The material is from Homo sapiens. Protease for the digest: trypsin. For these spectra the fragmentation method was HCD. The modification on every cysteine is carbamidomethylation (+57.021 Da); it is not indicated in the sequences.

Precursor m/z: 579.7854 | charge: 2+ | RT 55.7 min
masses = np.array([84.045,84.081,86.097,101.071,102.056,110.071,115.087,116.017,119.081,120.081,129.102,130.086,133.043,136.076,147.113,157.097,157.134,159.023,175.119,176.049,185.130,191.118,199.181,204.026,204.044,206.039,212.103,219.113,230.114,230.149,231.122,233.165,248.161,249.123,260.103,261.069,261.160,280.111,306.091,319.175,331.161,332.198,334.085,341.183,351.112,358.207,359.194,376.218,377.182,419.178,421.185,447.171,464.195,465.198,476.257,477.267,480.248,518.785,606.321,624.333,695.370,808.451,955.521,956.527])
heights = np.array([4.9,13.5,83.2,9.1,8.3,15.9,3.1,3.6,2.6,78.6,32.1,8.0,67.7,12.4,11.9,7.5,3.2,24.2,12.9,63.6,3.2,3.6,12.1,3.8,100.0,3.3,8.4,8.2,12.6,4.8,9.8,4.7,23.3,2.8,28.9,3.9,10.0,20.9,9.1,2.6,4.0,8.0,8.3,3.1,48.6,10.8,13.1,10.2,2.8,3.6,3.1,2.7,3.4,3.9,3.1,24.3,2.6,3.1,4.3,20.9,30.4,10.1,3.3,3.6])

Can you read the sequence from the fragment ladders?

In neutral form, the 2+ precursor at m/z 579.7854 has a mass of 1157.556 Da.

The y series is read from the C-terminus and starts from water plus a proton (19.018):
y1 147.113: +128.095 = K
y2 248.161: +101.048 = T
y3 376.218: +128.057 = Q
y4 477.267: +101.049 = T
y5 624.333: +147.066 = F
y6 695.370: +71.037 = A
y7 808.451: +113.081 = L/I
y8 955.521: +147.070 = F
The gap from the last y ion to the whole peptide (MH+) is 203.04, which corresponds to C(+57.02) with the terminal +43.01

We read the b series from the N-terminus, starting from a proton (1.007):
b1 204.044: +203.037 = C(+57.02) with the terminal +43.01
b2 351.112: +147.068 = F
b3 464.195: +113.083 = L/I

Result: (+43.01)-CFLAFTQTK, 1157.554 Da (calculated). Telling L from I takes more than these masses.

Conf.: 0.99
Ion assignments: {"84.045": "imm Q-17", "84.081": "imm K-17", "86.097": "imm L/I", "101.071": "imm Q", "120.081": "imm F", "129.102": "y1-18", "130.086": "y1-17", "133.043": "imm C(cam)", "147.113": "y1", "157.134": "int. LA-28", "176.049": "a1", "185.130": "int. LA", "191.118": "int. AF-28", "204.044": "b1", "212.103": "int. TQ-18", "219.113": "int. AF", "230.114": "int. TQ", "230.149": "y2-18", "233.165": "int. FL-28", "248.161": "y2", "249.123": "int. FT", "261.160": "int. FL", "331.161": "int. TQT", "332.198": "int. FLA", "351.112": "b2", "358.207": "y3-18", "359.194": "y3-17", "376.218": "y3", "377.182": "int. FTQ", "464.195": "b3", "477.267": "y4", "606.321": "y5-18", "624.333": "y5", "695.370": "y6", "808.451": "y7", "955.521": "y8", "956.527": "y8 isotope"}